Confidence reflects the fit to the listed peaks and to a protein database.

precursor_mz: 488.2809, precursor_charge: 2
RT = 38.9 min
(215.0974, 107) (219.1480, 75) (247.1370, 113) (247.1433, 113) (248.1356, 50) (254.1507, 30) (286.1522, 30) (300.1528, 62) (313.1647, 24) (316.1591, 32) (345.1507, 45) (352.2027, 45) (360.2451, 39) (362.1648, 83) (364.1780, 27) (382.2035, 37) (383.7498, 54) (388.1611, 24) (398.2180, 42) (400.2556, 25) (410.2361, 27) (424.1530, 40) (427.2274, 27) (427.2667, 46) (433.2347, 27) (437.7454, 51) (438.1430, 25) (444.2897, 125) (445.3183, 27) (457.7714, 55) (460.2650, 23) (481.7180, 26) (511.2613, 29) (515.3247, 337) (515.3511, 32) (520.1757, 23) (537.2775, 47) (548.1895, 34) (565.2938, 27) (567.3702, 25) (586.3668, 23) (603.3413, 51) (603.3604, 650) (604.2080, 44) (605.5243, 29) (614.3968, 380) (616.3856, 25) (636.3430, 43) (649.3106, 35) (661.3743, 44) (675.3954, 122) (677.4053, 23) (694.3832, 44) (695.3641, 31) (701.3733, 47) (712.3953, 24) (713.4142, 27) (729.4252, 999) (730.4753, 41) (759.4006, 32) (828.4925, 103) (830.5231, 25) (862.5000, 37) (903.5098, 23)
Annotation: 444.2897 [y4], 515.3247 [y5], 614.3968 [y6], 729.4252 [y7], 828.4925 [y8], 247.1433 [b2], 362.1648 [b3], 427.2667 [y4-NH3], 712.3953 [y7-NH3], 219.1480 [a2]
Matches:
  FVDVAGLVR (prob. 0.99)
Monoisotopic mass: 974.5549 Da
Intensity explained: 46%
Bonds covered: 5 of 8
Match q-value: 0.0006
Taxon: Caulobacter vibrioides
Measured neutral mass: 974.547 Da
Peptide ends: one end was not made by the enzyme
Residues the ladder does not order: G6-R9

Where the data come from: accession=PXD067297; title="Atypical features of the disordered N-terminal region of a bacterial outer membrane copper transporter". Species of origin: Caulobacter vibrioides NA1000. The peptides come from proteins digested with trypsin. Spectrometer: timsTOF Pro.